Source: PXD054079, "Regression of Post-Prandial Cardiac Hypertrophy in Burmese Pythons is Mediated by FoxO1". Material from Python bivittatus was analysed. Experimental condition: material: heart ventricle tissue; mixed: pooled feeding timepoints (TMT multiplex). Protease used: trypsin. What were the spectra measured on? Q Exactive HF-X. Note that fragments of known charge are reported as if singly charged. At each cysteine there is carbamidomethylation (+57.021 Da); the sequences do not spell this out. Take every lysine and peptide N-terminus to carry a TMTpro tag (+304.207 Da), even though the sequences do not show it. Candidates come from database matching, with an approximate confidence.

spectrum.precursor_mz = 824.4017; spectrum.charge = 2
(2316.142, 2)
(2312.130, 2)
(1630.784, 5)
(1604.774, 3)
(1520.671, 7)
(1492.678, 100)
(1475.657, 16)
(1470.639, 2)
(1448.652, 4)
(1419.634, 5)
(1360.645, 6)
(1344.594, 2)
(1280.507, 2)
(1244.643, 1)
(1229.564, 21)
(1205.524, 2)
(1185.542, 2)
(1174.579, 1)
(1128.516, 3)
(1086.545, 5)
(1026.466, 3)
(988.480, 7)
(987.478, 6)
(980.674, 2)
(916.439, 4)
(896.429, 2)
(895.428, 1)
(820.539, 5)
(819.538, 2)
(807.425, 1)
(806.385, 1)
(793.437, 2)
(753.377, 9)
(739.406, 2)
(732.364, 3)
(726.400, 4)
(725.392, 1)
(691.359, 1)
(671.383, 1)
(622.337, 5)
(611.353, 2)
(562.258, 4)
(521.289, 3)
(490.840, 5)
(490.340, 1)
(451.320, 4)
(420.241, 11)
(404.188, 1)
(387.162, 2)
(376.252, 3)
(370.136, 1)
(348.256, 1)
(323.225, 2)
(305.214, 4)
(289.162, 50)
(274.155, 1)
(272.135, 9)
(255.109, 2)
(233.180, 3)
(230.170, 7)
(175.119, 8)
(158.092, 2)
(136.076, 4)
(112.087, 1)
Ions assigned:
289.162,y(2)
420.241,b(1)
753.377,b(4)
272.135,y(2)-NH3
175.119,y(1)
988.480,b(6) M+1
987.478,b(6)
1086.545,b(7)
622.337,b(3)
916.439,b(5)
305.214,cleaved tag
562.258,y(5)
136.076,imm(Y)
1026.466,y(9)
732.364,y(7)
521.289,b(2)
158.092,y(1)-NH3
387.162,y(3)-NH3
112.087,imm(R-NH3)
895.428,y(8)
404.188,y(3)
Candidate peptides:
1. DTTMYAVSADNR | firm
Modified residues: only the fixed ones
Chemical formula: C62[13C]7H111N17[15N]2O25S
Precursor mass error: -0.4 ppm
Matched intensity: 37%
Cleavages seen: 10 of 11
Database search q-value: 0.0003
Protein: Mitochondrial-processing peptidase subunit alpha (LOC103049874, A0A9F2WL06)
Location: 57-68
Residues whose order the peaks leave open: S8-A9